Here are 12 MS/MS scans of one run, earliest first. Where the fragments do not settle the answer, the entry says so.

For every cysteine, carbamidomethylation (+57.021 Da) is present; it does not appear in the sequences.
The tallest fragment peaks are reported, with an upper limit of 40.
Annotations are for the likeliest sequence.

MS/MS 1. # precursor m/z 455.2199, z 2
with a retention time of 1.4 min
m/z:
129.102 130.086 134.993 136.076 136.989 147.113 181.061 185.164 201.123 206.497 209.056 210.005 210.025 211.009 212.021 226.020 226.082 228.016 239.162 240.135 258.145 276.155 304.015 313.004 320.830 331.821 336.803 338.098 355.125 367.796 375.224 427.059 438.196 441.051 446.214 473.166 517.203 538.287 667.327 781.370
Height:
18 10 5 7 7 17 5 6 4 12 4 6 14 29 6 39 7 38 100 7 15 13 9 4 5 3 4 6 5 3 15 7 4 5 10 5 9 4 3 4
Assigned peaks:
| m/z | ion |
|---|---|
| 147.113 | y1 |
| 276.155 | y2 |
| 375.224 | y3 |
| 538.287 | y4 |
| 667.327 | y5 |
| 781.370 | y6 |
| 129.102 | y1-H2O |
| 130.086 | y1-NH3 |
| 258.145 | y2-H2O |
| 226.082 | b2-NH3 |
| 355.125 | b3-NH3 |
| 517.203 | b4-H2O |
| 446.214 | parent-H2O^2 |
| 136.076 | imm(Y) |
Assignment: QNEYVEK (99%)
Formula: C39H60N10O15 | Monoisotopic mass: 908.4240 Da | Explained intensity: 29% | Bonds covered: 6 of 6

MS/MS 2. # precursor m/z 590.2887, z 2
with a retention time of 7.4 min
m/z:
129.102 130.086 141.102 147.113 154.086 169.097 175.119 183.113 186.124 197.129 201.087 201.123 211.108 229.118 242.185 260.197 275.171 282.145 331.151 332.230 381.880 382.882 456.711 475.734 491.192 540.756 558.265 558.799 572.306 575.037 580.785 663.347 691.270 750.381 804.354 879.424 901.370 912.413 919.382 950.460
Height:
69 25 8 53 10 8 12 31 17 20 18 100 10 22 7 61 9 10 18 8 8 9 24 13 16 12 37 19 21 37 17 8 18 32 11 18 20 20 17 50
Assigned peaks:
| m/z | ion |
|---|---|
| 147.113 | y1 |
| 260.197 | y2 |
| 663.347 | y5 |
| 750.381 | y6 |
| 879.424 | y7 |
| 950.460 | y8 |
| 475.734 | y8^2 |
| 229.118 | b2 |
| 804.354 | b7 |
| 919.382 | b8 |
| 129.102 | y1-H2O |
| 130.086 | y1-NH3 |
| 242.185 | y2-H2O |
| 211.108 | b2-H2O |
| 282.145 | b3-H2O |
| 901.370 | b8-H2O |
| 201.123 | a2 |
| 580.785 | parent-H2O^2 |
| 201.087 | internal-AE |
| 491.192 | internal-SCKD |
Assignment: EVAESCKDIK picked at isotope +1 (90%)
Formula: C48H83N13O19S | Monoisotopic mass: 1177.5649 Da | Explained intensity: 63% | Bonds covered: 7 of 9

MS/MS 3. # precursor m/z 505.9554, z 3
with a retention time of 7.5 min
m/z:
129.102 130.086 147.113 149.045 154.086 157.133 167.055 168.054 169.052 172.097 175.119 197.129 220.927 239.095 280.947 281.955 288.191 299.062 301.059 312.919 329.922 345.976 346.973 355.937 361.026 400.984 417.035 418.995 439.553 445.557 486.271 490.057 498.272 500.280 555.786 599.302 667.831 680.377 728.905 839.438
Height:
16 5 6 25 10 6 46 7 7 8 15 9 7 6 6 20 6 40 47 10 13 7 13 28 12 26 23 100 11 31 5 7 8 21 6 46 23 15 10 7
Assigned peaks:
| m/z | ion |
|---|---|
| 175.119 | y1 |
| 680.377 | y12^2 |
| 500.280 | parent-NH3^3 |
Assignment: RPERPVGPLTHTR (60%); or another sequence or form (40%)

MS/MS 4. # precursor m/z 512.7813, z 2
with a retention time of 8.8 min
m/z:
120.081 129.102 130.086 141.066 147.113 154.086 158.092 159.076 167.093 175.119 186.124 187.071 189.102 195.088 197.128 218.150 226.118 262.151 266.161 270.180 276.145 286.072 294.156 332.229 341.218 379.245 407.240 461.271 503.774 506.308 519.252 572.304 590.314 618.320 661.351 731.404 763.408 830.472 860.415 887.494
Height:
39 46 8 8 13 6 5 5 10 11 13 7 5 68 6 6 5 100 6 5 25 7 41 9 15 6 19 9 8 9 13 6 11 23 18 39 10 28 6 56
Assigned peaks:
| m/z | ion |
|---|---|
| 175.119 | y1 |
| 262.151 | y2 |
| 519.252 | y5 |
| 618.320 | y6 |
| 731.404 | y7 |
| 830.472 | y8 |
| 887.494 | y9 |
| 195.088 | b2 |
| 294.156 | b3 |
| 407.240 | b4 |
| 506.308 | b5 |
| 763.408 | b8 |
| 158.092 | y1-NH3 |
| 276.145 | b3-H2O |
| 167.093 | a2 |
| 266.161 | a3 |
| 379.245 | a4 |
| 503.774 | parent-H2O^2 |
| 159.076 | internal-AD-CO |
| 187.071 | internal-AD |
| 270.180 | internal-GVI |
Assignment: HGVIVAADSR (99%)
Formula: C43H73N15O14 | Monoisotopic mass: 1023.5461 Da | Explained intensity: 68% | Bonds covered: 7 of 9

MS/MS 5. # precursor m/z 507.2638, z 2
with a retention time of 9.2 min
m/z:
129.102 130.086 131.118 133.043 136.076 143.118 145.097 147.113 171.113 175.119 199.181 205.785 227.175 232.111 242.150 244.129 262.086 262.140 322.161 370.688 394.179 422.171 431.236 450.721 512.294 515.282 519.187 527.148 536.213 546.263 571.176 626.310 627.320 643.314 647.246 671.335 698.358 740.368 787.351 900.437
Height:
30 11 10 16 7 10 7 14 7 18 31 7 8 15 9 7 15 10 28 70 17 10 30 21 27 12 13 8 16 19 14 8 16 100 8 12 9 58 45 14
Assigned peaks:
| m/z | ion |
|---|---|
| 175.119 | y1 |
| 512.294 | y4 |
| 627.320 | y5 |
| 787.351 | y6 |
| 394.179 | y6^2 |
| 900.437 | y7 |
| 450.721 | y7^2 |
| 227.175 | b2 |
| 199.181 | a2 |
| 133.043 | imm(C(cam)) |
Assignment: ILCDHVTR (99%)
Formula: C42H72N14O13S | Monoisotopic mass: 1012.5124 Da | Explained intensity: 27% | Bonds covered: 5 of 7

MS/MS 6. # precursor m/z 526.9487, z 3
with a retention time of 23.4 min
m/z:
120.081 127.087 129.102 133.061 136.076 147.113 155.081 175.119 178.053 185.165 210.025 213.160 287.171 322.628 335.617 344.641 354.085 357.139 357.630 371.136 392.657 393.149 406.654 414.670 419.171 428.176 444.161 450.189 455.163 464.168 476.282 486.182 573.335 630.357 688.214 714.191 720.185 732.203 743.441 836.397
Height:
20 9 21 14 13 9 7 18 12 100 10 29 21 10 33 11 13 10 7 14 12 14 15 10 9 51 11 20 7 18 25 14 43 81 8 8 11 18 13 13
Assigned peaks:
| m/z | ion |
|---|---|
| 175.119 | y1 |
| 476.282 | y4 |
| 573.335 | y5 |
| 287.171 | y5^2 |
| 630.357 | y6 |
| 743.441 | y7 |
| 836.397 | b7 |
| 120.081 | imm(F) |
Assignment: FKQMTEAIGPSTIR (90%)
Formula: C69H115N19O21S | Monoisotopic mass: 1577.8236 Da | Explained intensity: 30% | Bonds covered: 5 of 13

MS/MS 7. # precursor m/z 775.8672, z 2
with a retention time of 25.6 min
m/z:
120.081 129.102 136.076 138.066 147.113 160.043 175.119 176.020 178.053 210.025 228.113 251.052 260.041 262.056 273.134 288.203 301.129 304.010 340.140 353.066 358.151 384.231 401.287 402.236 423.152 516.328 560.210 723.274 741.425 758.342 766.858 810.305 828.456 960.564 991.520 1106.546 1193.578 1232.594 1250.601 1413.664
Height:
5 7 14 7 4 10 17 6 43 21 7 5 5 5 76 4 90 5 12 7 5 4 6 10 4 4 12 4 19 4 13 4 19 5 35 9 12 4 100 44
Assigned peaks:
| m/z | ion |
|---|---|
| 175.119 | y1 |
| 288.203 | y2 |
| 401.287 | y3 |
| 741.425 | y6 |
| 828.456 | y7 |
| 991.520 | y8 |
| 1106.546 | y9 |
| 1193.578 | y10 |
| 1250.601 | y11 |
| 1413.664 | y12 |
| 301.129 | b2 |
| 358.151 | b3 |
| 560.210 | b5 |
| 723.274 | b6 |
| 810.305 | b7 |
| 1232.594 | y11-H2O |
| 340.140 | b3-H2O |
| 273.134 | a2 |
| 766.858 | parent-H2O^2 |
| 423.152 | internal-YGSD |
| 136.076 | imm(Y) |
Assignment: HYGSDYSPNELLR (99%)
Formula: C68H99N19O23 | Monoisotopic mass: 1549.7161 Da | Explained intensity: 75% | Bonds covered: 10 of 12

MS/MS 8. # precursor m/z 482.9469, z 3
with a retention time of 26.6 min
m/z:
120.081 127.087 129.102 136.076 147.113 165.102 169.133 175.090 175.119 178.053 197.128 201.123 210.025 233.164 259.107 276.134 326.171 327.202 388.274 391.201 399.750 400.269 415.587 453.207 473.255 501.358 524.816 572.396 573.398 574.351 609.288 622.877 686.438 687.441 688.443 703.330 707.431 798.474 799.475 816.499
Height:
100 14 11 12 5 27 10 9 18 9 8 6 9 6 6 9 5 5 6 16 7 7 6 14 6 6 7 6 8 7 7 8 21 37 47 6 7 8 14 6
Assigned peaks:
| m/z | ion |
|---|---|
| 175.119 | y1 |
| 400.269 | y3 |
| 707.431 | y6 |
| 524.816 | y9^2 |
| 574.351 | y10^2 |
| 622.877 | y11^2 |
| 415.587 | y11^3 |
| 175.090 | a2 |
Assignment: AMPVEVLGHLPKR (90%)
Formula: C65H111N19O16S | Monoisotopic mass: 1445.8177 Da | Explained intensity: 13% | Bonds covered: 6 of 12

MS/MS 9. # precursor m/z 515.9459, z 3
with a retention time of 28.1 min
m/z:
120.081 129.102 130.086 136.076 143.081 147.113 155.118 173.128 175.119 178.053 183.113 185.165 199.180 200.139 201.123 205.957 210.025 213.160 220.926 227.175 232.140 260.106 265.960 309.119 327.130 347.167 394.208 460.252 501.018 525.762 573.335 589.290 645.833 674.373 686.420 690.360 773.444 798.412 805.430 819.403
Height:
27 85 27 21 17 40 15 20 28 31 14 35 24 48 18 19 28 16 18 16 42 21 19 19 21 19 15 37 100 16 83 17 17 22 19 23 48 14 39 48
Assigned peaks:
| m/z | ion |
|---|---|
| 147.113 | y1 |
| 798.412 | y6 |
| 589.290 | y9^2 |
| 645.833 | y10^2 |
| 143.081 | b2 |
| 129.102 | y1-H2O |
| 130.086 | y1-NH3 |
| 120.081 | imm(F) |
| 136.076 | imm(Y) |
Assignment: AALLNQHYQVNFK (90%)
Formula: C71H108N20O19 | Monoisotopic mass: 1544.8100 Da | Explained intensity: 22% | Bonds covered: 5 of 12

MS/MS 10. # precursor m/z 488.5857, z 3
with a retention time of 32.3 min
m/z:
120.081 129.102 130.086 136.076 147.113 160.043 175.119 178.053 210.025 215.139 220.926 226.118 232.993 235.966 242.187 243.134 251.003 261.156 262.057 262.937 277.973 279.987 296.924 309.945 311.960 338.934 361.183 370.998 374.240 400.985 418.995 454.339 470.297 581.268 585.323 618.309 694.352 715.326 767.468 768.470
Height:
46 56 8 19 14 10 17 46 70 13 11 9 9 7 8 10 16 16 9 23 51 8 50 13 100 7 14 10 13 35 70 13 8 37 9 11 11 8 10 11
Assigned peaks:
| m/z | ion |
|---|---|
| 147.113 | y1 |
| 261.156 | y2 |
| 374.240 | y3 |
| 618.309 | y5 |
| 242.187 | b2 |
| 470.297 | b4 |
| 585.323 | b5 |
| 129.102 | y1-H2O |
| 130.086 | y1-NH3 |
| 715.326 | y6-NH3 |
| 120.081 | imm(F) |
Assignment: LKIDDFNDELNK (99%)
Formula: C64H102N16O23 | Monoisotopic mass: 1462.7304 Da | Explained intensity: 22% | Bonds covered: 7 of 11

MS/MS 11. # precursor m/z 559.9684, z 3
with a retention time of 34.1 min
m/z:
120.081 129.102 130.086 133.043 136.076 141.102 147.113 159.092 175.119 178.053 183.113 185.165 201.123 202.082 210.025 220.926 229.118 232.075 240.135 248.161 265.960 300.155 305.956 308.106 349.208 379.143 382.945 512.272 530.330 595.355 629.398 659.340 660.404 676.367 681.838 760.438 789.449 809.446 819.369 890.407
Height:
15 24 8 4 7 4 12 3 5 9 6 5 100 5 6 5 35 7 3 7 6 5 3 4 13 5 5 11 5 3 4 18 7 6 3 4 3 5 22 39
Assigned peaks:
| m/z | ion |
|---|---|
| 147.113 | y1 |
| 530.330 | y5 |
| 629.398 | y6 |
| 760.438 | y7 |
| 129.102 | y1-H2O |
| 130.086 | y1-NH3 |
| 240.135 | b2-H2O |
| 136.076 | imm(Y) |
Assignment: EKYGIEPTMVVQGVK (90%)
Formula: C75H124N18O23S | Monoisotopic mass: 1676.8807 Da | Explained intensity: 15% | Bonds covered: 4 of 14

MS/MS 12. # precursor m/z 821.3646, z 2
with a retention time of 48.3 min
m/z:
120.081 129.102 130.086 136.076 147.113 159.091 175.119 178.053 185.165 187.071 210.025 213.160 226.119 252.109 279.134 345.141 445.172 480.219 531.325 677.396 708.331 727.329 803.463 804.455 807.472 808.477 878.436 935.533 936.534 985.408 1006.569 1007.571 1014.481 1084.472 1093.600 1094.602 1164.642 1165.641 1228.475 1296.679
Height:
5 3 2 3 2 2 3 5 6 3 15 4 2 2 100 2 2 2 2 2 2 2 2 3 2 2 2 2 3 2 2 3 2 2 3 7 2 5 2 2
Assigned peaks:
| m/z | ion |
|---|---|
| 175.119 | y1 |
| 985.408 | y7 |
| 1084.472 | y8 |
| 445.172 | b4 |
| 120.081 | imm(F) |
| 136.076 | imm(Y) |
Assignment: [Gln->pyro-Glu]-QFEGLVDDCEYKR (90%)
Formula: C71H104N18O25S | Monoisotopic mass: 1640.7141 Da | Explained intensity: 8% | Bonds covered: 4 of 12

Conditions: Sample species: Homo sapiens. The protease here was trypsin. Measured on Q Exactive HF (HCD).